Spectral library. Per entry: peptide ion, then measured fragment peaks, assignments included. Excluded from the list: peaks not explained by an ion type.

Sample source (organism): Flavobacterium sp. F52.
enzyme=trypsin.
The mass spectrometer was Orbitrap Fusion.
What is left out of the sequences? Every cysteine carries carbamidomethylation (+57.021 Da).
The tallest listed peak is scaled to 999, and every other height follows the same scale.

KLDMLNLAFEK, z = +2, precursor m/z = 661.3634
258.145	355	y2-H2O
360.159	249	int LDM
423.223	542	y3
494.257	667	y4
601.339	275	b5
652.354	559	precursor-H2O(2+)
652.841	620	precursor-NH3(2+)
715.376	232	b6
721.380	514	y6
828.465	180	b7
834.459	412	y7
882.492	223	b8-NH3
899.500	649	b8
965.524	232	y8
1046.567	424	b9
1080.535	999	y9
1193.637	142	y10
Conf.: secure, 99%

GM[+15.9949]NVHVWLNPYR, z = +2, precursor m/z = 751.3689
418.205	92	y3-NH3
435.233	89	y3
542.786	101	y8(2+)
549.277	155	y4
555.236	97	b5
636.289	59	b6-H2O
654.299	320	b6
662.359	115	y5
719.371	999	precursor-CH4SO(2+)
742.367	99	precursor-H2O(2+)
742.863	114	precursor-NH3(2+)
743.358	139	precursor-NH3(2+) 13C
848.442	423	y6
947.514	245	y7
1067.522	64	b9
1084.561	353	y8
Conf.: secure, 99%